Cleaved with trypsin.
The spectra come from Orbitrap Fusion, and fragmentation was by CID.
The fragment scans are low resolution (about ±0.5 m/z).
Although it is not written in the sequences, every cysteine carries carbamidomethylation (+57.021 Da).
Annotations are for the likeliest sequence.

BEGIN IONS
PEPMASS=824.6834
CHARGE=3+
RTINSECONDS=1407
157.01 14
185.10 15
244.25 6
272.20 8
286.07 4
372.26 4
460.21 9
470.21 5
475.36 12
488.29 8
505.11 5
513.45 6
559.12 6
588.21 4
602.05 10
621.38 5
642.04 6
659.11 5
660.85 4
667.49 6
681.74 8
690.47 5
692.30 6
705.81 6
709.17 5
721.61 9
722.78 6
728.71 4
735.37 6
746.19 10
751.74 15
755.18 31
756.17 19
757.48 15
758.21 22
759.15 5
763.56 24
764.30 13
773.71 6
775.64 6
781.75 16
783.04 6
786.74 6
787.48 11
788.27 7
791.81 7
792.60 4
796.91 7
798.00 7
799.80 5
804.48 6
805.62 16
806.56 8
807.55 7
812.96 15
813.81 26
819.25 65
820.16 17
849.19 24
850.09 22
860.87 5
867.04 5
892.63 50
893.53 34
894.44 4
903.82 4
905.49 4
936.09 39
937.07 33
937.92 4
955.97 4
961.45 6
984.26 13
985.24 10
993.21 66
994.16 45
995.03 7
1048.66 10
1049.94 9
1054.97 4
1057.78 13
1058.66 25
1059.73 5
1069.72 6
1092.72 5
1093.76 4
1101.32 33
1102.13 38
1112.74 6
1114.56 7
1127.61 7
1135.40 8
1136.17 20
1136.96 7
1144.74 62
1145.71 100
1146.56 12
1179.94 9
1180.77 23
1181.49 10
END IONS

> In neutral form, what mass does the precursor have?
With 1.00728 as the proton mass, (m/z − 1.00728) × 3 = 2471.028 Da.

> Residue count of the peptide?
The peptide is 22 residues long.

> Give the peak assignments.
a2+ (157.01) | b2+ (185.10) | b3+ (272.20) | y3+ (372.26) | a5+ (460.21) | b5-H2O+ (470.21) | b5+ (488.29) | y5+ (588.21) | y6+ (735.37) | y12++ (755.18) | y20+++ (763.56) | y13++ (805.62) | y14++ (849.19) | y15++ (892.63) | y16++ (936.09) | y17++ or y8+ (993.21) | y18-H2O++ (1048.66) | y18++ (1057.78) | y19++ (1101.32) | y20++ (1144.74) | y21++ (1179.94)

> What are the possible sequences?
LASSENSSSTPEECEEM(+15.99)SEKPK, secure, 99%